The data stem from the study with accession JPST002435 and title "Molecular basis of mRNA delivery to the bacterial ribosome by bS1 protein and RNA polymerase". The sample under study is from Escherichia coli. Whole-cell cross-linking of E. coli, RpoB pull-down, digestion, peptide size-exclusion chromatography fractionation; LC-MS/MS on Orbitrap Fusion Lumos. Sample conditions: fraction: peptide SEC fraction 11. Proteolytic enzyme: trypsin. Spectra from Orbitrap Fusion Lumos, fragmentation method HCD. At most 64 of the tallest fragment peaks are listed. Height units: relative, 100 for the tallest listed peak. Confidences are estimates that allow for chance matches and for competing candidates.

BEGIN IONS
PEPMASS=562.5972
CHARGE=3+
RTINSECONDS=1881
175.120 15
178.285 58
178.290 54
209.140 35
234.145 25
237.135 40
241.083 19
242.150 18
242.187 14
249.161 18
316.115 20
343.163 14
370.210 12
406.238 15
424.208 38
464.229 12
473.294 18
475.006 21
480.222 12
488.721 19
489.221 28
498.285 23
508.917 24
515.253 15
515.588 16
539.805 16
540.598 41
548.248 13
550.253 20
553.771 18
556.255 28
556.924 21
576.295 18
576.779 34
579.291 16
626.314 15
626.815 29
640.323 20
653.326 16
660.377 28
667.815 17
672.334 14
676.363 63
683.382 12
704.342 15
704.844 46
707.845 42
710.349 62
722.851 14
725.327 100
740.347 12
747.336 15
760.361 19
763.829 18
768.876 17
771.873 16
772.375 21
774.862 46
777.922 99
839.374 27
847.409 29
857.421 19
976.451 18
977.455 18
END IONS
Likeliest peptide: HVDQVMEHGE[Methyl]YATR
Confidence: fairly high
PTMs: methylation on E10; Formula: C71H108N22O24S; Calculated monoisotopic mass: 1684.7628 Da; Intensity explained: 33%; Bond coverage: 10 of 13
Marked peaks: y(12)++ = 725.327, y(6) = 710.349, y(13)++ = 774.862, b(2) = 237.135, y(7)++ = 424.208, a(2) = 209.140, y(7) = 847.409, b(7) = 839.374, precursor-NH3+++ = 556.924, b(8)++ = 488.721, y(8) iso1 = 977.455, y(8) = 976.451, y(11)++ = 667.815, b(5) = 579.291, y(5) = 653.326, y(1) = 175.120, b(13)-H2O++ = 747.336, internal VDQ = 343.163, b(4) = 480.222